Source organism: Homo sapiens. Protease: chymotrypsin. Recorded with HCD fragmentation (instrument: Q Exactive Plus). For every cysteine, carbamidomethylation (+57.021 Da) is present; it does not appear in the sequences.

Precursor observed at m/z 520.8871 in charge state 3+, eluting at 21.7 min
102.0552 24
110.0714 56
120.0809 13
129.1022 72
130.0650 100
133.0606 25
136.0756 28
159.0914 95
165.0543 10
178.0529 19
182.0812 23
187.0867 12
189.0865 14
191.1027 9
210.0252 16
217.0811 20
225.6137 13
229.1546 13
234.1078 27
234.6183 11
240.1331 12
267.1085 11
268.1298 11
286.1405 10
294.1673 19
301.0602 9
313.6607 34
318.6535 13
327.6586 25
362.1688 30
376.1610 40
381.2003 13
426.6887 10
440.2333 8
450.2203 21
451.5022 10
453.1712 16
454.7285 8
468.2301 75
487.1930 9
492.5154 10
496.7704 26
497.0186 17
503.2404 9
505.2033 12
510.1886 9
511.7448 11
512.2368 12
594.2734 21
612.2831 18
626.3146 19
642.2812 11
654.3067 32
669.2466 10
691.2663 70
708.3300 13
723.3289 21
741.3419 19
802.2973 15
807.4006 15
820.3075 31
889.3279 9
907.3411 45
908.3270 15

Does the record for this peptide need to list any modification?
None to report.

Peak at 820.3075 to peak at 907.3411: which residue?
The gap equals 87.0336 and corresponds to serine (S), which has a residue mass of 87.0320.

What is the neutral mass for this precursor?
With 1.00728 as the proton mass, (m/z − 1.00728) × 3 = 1559.639 Da.

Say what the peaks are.
159.0914 is imm. W, 468.2301 is b4+, 691.2663 is y6+, 110.0714 is imm. H, 907.3411 is y8+, 376.1610 is y3+, 654.3067 is b5+, 820.3075 is y7+, 362.1688 is b6-H2O++, 136.0756 is imm. Y, 327.6586 is b5++, 102.0552 is imm. E, 182.0812 is y1+, 723.3289 is b6-H2O+, 450.2203 is b4-H2O+, 217.0811 is internal-SE, 626.3146 is a5+, 741.3419 is b6+, 294.1673 is b2+, 453.1712 is internal-GEEH, 802.2973 is y7-H2O+, 189.0865 is internal-SE-CO, 381.2003 is b3+, 318.6535 is b5-H2O++, 225.6137 is b4-H2O++, 505.2033 is y4+, 234.6183 is b4++, 267.1085 is internal-EH, 426.6887 is b7-H2O++, 487.1930 is y4-H2O+, 191.1027 is b3++, 889.3279 is y8-H2O+, 440.2333 is a4+

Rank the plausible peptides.
RHSSWSEGEEHGY (confidence 0.99)

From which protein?
Filaggrin-2 (FLG2, Q5D862), residues 130 to 142.

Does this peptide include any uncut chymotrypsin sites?
1 missed, following W5.

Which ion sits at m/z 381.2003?
What appears at m/z 381.2003 is b3+, namely the first 3 residues (RHS), charge 1+.

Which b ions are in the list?
b2, b3, b4, b5 and b6.